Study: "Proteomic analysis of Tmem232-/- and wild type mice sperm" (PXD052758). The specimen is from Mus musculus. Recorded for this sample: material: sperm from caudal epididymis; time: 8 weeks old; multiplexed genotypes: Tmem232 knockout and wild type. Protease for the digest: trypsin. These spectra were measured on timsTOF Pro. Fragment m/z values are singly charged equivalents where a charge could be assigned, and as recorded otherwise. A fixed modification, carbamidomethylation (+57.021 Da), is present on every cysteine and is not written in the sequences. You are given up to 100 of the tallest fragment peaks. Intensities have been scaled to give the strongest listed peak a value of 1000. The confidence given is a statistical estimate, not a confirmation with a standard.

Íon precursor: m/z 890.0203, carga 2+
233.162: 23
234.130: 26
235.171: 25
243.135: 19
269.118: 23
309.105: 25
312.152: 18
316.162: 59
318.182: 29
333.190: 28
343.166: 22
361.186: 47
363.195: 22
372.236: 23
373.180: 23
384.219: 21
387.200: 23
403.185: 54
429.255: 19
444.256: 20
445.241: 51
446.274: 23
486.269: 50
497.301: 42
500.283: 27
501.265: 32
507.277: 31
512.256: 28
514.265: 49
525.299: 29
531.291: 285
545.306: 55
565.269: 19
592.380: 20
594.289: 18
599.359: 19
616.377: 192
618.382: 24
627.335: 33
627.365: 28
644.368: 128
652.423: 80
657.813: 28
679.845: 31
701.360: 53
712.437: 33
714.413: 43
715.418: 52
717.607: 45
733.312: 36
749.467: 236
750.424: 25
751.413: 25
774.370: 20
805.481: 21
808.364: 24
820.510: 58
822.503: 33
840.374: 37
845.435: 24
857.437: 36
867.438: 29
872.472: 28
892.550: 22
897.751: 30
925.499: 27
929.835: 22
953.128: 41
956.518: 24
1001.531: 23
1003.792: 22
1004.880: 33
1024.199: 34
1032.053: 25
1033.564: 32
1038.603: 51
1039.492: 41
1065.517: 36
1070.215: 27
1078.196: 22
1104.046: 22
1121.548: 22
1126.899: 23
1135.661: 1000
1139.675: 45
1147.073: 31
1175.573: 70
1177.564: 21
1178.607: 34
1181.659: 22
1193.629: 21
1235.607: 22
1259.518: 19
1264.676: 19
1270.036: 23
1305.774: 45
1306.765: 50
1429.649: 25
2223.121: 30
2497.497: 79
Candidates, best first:
- NVFLGIPFAAPPLGPLR (99%)
Chemical formula: C87H135N21O19 | Monoisotopic mass: 1778.0243 Da | Precursor mass error: +1.0 ppm | Matched intensity: 47% | Backbone bonds with an ion: 9 of 16 | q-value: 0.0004 | Protein: Carboxylesterase 5A (Ces5a, Q6AW46) | Residues: 55-71 | Taxon: Mus musculus | Order not shown by the fragments: N1-F3, P12-R17
Fragment annotation:
mz,ion
318.18,FLG internal
333.19,a3
361.19,b3
387.20,PFAA internal
446.27,y9 2+
514.27,b5-NH3
531.29,b5
616.38,a6
644.37,b6
652.42,y6
749.47,y7
820.51,y8
1038.60,y10
1135.66,y11
1305.77,y13